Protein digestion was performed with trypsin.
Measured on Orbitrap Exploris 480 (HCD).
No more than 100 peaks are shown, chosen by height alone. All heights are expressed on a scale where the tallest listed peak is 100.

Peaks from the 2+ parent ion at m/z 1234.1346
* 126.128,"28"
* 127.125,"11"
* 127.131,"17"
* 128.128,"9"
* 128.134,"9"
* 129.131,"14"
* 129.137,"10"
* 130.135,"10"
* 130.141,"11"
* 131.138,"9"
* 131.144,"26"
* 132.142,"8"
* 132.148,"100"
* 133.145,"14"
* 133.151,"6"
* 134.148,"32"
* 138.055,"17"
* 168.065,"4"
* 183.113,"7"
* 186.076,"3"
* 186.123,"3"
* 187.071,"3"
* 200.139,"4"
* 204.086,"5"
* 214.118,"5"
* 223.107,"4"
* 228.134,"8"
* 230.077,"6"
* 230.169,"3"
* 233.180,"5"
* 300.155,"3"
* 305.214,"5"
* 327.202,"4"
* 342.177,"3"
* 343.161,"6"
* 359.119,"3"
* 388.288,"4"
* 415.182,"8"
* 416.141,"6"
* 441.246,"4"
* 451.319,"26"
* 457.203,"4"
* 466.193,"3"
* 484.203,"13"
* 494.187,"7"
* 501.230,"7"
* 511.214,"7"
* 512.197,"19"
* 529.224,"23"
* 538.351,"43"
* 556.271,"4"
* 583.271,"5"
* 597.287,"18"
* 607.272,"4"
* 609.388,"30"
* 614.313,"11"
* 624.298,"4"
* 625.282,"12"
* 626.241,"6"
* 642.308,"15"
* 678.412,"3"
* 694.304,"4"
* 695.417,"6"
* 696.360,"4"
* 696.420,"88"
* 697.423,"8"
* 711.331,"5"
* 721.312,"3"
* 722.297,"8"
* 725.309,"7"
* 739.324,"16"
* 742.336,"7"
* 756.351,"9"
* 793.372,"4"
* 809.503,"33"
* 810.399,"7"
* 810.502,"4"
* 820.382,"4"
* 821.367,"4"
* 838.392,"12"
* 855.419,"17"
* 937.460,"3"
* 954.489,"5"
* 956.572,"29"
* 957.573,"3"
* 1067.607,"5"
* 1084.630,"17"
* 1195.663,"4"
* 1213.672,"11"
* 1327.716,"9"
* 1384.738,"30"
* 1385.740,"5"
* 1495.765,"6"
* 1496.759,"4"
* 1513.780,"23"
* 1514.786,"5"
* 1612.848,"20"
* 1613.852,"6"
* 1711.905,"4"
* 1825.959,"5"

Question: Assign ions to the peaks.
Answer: 132.148 is reporter ion | 696.420 is y4 | 538.351 is y2 | 809.503 is y5 | 134.148 is reporter ion | 1384.738 is y10 | 609.388 is y3 | 956.572 is y6 | 126.128 is reporter ion | 451.319 is y1 | 131.144 is reporter ion | 529.224 is b5 | 1513.780 is y11 | 1612.848 is y12 | 512.197 is b5-NH3 | 1084.630 is y7 | 855.419 is b8 | 127.131 is reporter ion | 739.324 is b7-NH3 | 642.308 is b6 | 133.145 is reporter ion | 129.131 is reporter ion | 625.282 is b6-NH3 | 838.392 is b8-NH3 | 127.125 is reporter ion | 1213.672 is y8 | 130.141 is reporter ion | 614.313 is a6 | 130.135 is reporter ion | 129.137 is reporter ion | 131.138 is reporter ion | 128.128 is reporter ion | 756.351 is b7 | 128.134 is reporter ion | 1327.716 is y9 | 132.142 is reporter ion | 228.134 is internal NI | 697.423 is y4 iso1 | 415.182 is b4 | 511.214 is b5-H2O | 501.230 is a5 | 230.077 is internal DN | 133.151 is reporter ion | 416.141 is internal GEDN | 1613.852 is y12 iso1 | 343.161 is internal DNI | 1495.765 is y11-H2O | 1385.740 is y10 iso1 | 1514.786 is y11 iso1 | 305.214 is intact tag | 214.118 is internal NV | 954.489 is b9 | 1067.607 is y7-NH3 | 1825.959 is y14 | 1496.759 is y11-H2O iso1 | 1711.905 is y13 | 327.202 is internal INV | 200.139 is internal NI-CO | 441.246 is internal NINV | 624.298 is b6-H2O | 810.502 is y5 iso1 | 1195.663 is y8-H2O | 457.203 is internal DNIN | 678.412 is y4-H2O | 186.123 is internal NV-CO | 957.573 is y6 iso1 | 300.155 is b3 | 937.460 is b9-NH3 | 187.071 is internal GE | 342.177 is internal NIN | 359.119 is internal EDN

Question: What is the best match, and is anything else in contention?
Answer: LGEDNINVVEGNEQFISASK(tmtpro)
Confidence: 0.99
Close rivals: none found